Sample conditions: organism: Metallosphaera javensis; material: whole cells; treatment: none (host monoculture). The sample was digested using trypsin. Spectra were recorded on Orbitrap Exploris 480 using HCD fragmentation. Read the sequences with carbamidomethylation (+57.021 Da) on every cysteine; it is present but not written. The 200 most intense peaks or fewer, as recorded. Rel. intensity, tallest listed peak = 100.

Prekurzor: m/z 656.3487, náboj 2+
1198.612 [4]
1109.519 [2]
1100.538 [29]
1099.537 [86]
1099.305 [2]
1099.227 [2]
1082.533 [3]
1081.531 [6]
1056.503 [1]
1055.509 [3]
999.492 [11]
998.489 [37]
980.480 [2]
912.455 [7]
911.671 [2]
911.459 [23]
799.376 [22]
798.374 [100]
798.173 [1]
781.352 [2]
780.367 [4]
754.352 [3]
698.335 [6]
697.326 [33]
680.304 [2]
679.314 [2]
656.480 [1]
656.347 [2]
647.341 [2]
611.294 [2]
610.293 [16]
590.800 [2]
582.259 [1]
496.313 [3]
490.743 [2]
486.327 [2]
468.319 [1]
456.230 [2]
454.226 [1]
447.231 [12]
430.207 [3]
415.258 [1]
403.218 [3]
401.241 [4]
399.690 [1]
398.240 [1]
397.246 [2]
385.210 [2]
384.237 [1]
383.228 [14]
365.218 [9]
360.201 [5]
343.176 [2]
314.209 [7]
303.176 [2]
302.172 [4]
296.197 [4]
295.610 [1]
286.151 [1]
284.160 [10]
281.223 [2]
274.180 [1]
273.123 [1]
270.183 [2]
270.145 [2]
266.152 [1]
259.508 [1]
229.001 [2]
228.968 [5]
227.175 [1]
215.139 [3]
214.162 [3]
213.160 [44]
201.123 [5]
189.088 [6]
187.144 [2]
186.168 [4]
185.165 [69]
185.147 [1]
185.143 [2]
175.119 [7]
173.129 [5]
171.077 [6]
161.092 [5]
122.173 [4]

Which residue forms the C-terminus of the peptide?
Arginine, written R.

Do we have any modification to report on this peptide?
Negative.

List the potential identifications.
LVTSITSYSGQR (0.99)

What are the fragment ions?
798.374 y7 | 1099.537 y10 | 185.165 a2 | 213.160 b2 | 998.489 y9 | 697.326 y6 | 1100.538 y10 isotope | 911.459 y8 | 799.376 y7 isotope | 610.293 y5 | 383.228 b4-H2O | 447.231 y4 | 999.492 y9 isotope | 284.160 int. TSI-H2O | 314.209 b3 | 912.455 y8 isotope | 175.119 y1 | 698.335 y6 isotope | 189.088 int. TS | 171.077 int. TS-H2O | 1081.531 y10-H2O | 201.123 int. VT | 161.092 int. TS-CO | 360.201 y3 | 173.129 int. VT-CO | 302.172 int. TSI | 296.197 b3-H2O | 186.168 a2 isotope | 401.241 b4 | 780.367 y7-H2O | 1198.612 y11 | 1082.533 y10-H2O isotope | 214.162 b2 isotope | 496.313 b5-H2O | 215.139 int. IT | 430.207 y4-NH3 | 403.218 int. TSIT | 456.230 y8^2+ | 781.352 y7-NH3 | 647.341 prec-H2O^2+ | 980.480 y9-H2O | 590.800 y11-H2O^2+ | 490.743 y9-H2O^2+ | 680.304 y6-NH3 | 611.294 y5 isotope | 187.144 int. IT-CO | 656.347 prec^2+ | 343.176 y3-NH3 | 679.314 y6-H2O | 303.176 int. TSI isotope | 286.151 y2-NH3 | 399.690 y7^2+

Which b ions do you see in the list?
b2, b3 and b4.

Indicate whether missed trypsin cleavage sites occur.
It has none.

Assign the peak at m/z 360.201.
Peak m/z 360.201 -> y3: the last 3 residues (GQR), charge 1+.